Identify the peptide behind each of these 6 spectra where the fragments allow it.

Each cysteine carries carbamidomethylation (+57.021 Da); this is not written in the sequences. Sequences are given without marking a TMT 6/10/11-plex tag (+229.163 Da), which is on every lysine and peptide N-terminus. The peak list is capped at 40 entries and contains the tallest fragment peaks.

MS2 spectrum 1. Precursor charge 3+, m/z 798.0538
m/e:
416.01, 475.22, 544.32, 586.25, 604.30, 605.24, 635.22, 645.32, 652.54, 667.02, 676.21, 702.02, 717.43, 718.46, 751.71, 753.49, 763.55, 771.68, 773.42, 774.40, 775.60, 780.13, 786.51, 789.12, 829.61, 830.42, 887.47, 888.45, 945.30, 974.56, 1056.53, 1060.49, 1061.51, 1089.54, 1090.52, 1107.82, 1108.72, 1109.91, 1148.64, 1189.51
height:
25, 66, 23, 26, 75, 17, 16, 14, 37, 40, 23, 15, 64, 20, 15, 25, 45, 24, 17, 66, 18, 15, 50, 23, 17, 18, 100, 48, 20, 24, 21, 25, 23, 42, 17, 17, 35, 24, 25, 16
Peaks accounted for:
* 416.01 = y6++
* 475.22 = y3
* 544.32 = b3
* 586.25 = y4-H2O or y9-H2O++
* 604.30 = y4
* 605.24 = y4 isotope
* 645.32 = b4
* 652.54 = y10++
* 667.02 = b10++
* 717.43 = y5
* 718.46 = y5 isotope
* 753.49 = y12++
* 774.40 = b5
* 829.61 = b13-H2O++
* 830.42 = y6
* 887.47 = b6
* 888.45 = b6 isotope
* 974.56 = b7
* 1060.49 = y8
* 1089.54 = b8
* 1090.52 = b8 isotope
* 1189.51 = y9
Candidates:
  NSITEISDNEDDLLEYHR | 99%
Error: +0.1 ppm; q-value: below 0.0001

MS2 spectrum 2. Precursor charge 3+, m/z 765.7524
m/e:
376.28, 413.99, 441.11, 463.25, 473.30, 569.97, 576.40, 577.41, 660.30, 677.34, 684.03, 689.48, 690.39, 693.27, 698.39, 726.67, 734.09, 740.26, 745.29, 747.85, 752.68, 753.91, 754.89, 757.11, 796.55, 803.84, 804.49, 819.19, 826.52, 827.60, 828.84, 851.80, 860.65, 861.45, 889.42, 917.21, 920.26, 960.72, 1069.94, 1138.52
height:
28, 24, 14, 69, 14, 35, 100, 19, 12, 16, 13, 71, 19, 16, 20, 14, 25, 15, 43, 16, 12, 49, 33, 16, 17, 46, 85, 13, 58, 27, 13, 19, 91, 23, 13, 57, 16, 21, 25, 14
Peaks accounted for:
* 376.28 = y1
* 413.99 = y5++
* 463.25 = y2
* 569.97 = b9++
* 576.40 = y3
* 577.41 = y3 isotope
* 689.48 = y4
* 690.39 = y4 isotope
* 693.27 = b5
* 803.84 = b13++
* 826.52 = y5
* 827.60 = y5 isotope
* 860.65 = b14++
* 917.21 = b15++
* 960.72 = b16++
* 1138.52 = b9
Candidates:
  GFTSASTQEMTVHLLSK | 90%
Error: +0.3 ppm; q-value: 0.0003

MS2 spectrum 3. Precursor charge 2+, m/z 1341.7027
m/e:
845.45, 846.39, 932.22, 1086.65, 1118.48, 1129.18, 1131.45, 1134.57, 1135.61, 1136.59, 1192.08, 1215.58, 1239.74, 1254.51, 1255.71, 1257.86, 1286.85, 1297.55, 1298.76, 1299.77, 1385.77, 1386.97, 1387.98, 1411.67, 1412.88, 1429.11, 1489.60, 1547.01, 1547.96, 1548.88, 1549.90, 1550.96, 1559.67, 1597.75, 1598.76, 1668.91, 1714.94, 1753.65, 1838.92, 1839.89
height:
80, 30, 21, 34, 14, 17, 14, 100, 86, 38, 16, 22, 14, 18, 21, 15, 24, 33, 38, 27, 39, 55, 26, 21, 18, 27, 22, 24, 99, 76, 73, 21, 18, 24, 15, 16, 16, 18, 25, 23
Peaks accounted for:
* 845.45 = b6
* 846.39 = b6 isotope
* 1086.65 = b9
* 1134.57 = y8
* 1135.61 = y8 isotope
* 1255.71 = b11-NH3
* 1297.55 = y9
* 1385.77 = b12
Candidates:
  SVNSLDGLASVLYPGCDTLDK | 60%

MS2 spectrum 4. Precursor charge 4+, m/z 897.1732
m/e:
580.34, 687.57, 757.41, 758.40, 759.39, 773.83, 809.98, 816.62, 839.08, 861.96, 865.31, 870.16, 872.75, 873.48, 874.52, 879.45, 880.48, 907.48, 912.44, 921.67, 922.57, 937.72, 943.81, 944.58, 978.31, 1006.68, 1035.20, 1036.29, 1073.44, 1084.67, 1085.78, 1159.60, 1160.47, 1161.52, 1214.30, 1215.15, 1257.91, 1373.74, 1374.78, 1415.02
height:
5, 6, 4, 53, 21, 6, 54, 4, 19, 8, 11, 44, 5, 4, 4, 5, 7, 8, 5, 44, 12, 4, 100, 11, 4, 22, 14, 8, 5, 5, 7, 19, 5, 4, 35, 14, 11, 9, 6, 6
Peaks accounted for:
* 687.57 = b5
* 758.40 = b6
* 759.39 = b6 isotope
* 809.98 = y22+++
* 839.08 = y23+++
* 921.67 = y16++ or b17++
* 943.81 = y26+++
* 978.31 = y17++
* 1006.68 = y18++
* 1035.20 = y19++
* 1073.44 = y9-NH3
* 1085.78 = y20++
* 1159.60 = b10
* 1160.47 = b10 isotope
* 1214.30 = y22++
* 1257.91 = y23++
* 1415.02 = y26++
Candidates:
  APSDSAPGCSPCTGGLPANIQLDIDGDRETER | 90%
Error: -1.0 ppm; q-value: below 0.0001

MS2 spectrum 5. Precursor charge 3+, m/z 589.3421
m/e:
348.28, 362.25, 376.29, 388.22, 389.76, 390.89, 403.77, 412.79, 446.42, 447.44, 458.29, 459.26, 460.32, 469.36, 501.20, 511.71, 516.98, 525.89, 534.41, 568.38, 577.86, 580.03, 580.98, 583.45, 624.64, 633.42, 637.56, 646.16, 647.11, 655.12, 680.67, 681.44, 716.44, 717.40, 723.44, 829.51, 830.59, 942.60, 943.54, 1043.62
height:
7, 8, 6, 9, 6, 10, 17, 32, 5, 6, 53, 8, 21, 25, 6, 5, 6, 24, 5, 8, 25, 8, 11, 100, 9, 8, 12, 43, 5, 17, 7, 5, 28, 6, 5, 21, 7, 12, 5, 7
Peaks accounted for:
* 362.25 = b4++
* 388.22 = y3
* 412.79 = b5++
* 458.29 = b2
* 459.26 = b2 isotope
* 460.32 = b6-H2O++
* 469.36 = b6++
* 501.20 = y4
* 516.98 = b7-H2O++
* 525.89 = b7++
* 568.38 = b3-H2O
* 580.98 = b8-H2O++
* 583.45 = precursor-H2O+++
* 624.64 = b9-H2O++
* 633.42 = b9++
* 655.12 = y11++
* 716.44 = y6
* 717.40 = y6 isotope
* 723.44 = b4
* 829.51 = y7
* 830.59 = y7 isotope
* 942.60 = y8
* 943.54 = y8 isotope
* 1043.62 = y9
Candidates:
  IDQHTLLQSIVNR | 99%
Error: -0.3 ppm; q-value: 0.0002

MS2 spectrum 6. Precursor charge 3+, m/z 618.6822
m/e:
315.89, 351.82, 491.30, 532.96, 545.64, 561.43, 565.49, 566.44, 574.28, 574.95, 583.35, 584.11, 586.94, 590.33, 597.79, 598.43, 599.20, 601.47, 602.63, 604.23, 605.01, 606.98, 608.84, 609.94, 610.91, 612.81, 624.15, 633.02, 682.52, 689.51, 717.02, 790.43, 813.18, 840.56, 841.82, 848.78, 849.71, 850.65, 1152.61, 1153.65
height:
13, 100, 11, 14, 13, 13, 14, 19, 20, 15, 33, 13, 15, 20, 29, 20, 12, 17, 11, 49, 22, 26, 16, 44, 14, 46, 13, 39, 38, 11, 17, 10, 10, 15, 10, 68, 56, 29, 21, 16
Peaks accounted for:
* 351.82 = b2++
* 491.30 = y4
* 532.96 = b6++
* 574.28 = b7-H2O++
* 583.35 = b7++
* 590.33 = y5
* 612.81 = precursor-H2O+++
* 633.02 = b8++
* 682.52 = b9++
* 689.51 = y6
* 717.02 = b10-H2O++
* 790.43 = y7
* 840.56 = b12++
* 1152.61 = y11
* 1153.65 = y11 isotope
Candidates:
  KDTSSSTVVSTQR | 99%
Error: -0.7 ppm; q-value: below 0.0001

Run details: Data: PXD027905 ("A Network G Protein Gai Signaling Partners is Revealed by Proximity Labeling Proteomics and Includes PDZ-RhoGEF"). Species sampled: Homo sapiens. The study used BioID2 proximity labeling in intact cells to find proteins that selectively interact with the GTP-bound (active) form of Gαi1. Biotinylated proteins from cells expressing BioID2-tagged Gαi1 constructs, including a constitutively active mutant, were compared by TMT 10-plex quantitative proteomics. All conditions are multiplexed in one pooled, fractionated sample. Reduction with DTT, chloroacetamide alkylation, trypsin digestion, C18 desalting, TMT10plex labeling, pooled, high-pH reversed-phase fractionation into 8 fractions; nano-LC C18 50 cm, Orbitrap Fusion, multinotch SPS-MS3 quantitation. Protease: trypsin. Recorded with CID fragmentation (instrument: Orbitrap Fusion). Fragment m/z values are accurate only to about 0.5.